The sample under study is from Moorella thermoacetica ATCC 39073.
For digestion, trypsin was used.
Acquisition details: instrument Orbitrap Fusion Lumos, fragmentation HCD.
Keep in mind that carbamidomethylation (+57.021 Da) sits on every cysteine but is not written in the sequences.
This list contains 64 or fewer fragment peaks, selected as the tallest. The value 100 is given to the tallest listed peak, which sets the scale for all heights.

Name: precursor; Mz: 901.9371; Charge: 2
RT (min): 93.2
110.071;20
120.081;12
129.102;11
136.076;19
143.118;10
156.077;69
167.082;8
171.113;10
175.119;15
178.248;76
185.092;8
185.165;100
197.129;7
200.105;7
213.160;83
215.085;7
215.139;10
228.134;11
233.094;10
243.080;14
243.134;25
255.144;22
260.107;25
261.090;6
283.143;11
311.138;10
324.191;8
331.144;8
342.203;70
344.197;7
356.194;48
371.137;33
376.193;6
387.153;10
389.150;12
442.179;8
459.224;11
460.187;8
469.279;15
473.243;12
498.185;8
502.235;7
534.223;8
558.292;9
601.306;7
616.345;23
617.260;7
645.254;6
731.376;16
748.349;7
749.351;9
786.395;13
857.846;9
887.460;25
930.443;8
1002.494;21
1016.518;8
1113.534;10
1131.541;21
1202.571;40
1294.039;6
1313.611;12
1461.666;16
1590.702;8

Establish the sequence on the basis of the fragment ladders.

Neutral precursor mass: 1801.860 Da, from m/z 901.9371 at charge 2+.

The y-ion series, read from the C-terminus, with a start of 19.018 (water plus a proton):
y1 156.077: +137.059 = H
y2 255.144: +99.067 = V
y3 356.194: +101.050 = T
y4 469.279: +113.085 = L/I
y5 616.345: +147.066 = F
y6 731.376: +115.031 = D
y ion 887.460: +156.084 = perhaps R, or G + V (order unknown)
y ion 1002.494: +115.034 = D
y ion 1131.541: +129.047 = E
y ion 1202.571: +71.030 = A
y ion 1461.666: +259.095 = perhaps C(+57.02) + V, or M + Q (order unknown)
y ion 1590.702: +129.036 = E
Last y ion to MH+: 212.16 = perhaps L/I + V (order unknown)

Here is the b series, read from the N-terminus and starting from a proton (1.007):
b2 213.160: +212.153 = perhaps L/I + V (order unknown)
b3 342.203: +129.043 = E
b4 473.243: +131.040 = M
b5 601.306: +128.063 = Q

That gives <gap 212.153>EMQAED<gap 156.084>DFLTVH; these steps do not settle the rest. Each L may be isoleucine.

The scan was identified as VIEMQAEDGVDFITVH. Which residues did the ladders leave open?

212.153 Da is VI, whose residues add up to 212.152.
156.084 Da is GV, whose residues add up to 156.090.
Total: 1801.856 Da calculated, 1801.860 Da from the precursor.

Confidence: very strong
Interpreted peaks: 185.165 -> a2; 213.160 -> b2; 342.203 -> b3; 156.077 -> y1; 356.194 -> y3; 1202.571 -> y11; 371.137 -> internal-EMQ-H2O; 260.107 -> internal-MQ; 887.460 -> y8; 243.134 -> internal-IE; 616.345 -> y5; 255.144 -> y2; 1002.494 -> y9; 1131.541 -> y10; 110.071 -> immonium H; 1461.666 -> y13; 731.376 -> y6; 469.279 -> y4; 243.080 -> internal-EM-H2O; 1313.611 -> y12-NH3; 389.150 -> internal-EMQ; 120.081 -> immonium F; 473.243 -> b4; 215.139 -> internal-IT; 1113.534 -> y10-H2O; 387.153 -> internal-DGVD; 233.094 -> internal-EM-CO; 460.187 -> internal-EMQA; 331.144 -> internal-MQA; 1590.702 -> y14; 324.191 -> b3-H2O; 502.235 -> internal-IEMQ; 197.129 -> internal-IT-H2O; 200.105 -> internal-QA; 601.306 -> b5; 261.090 -> internal-EM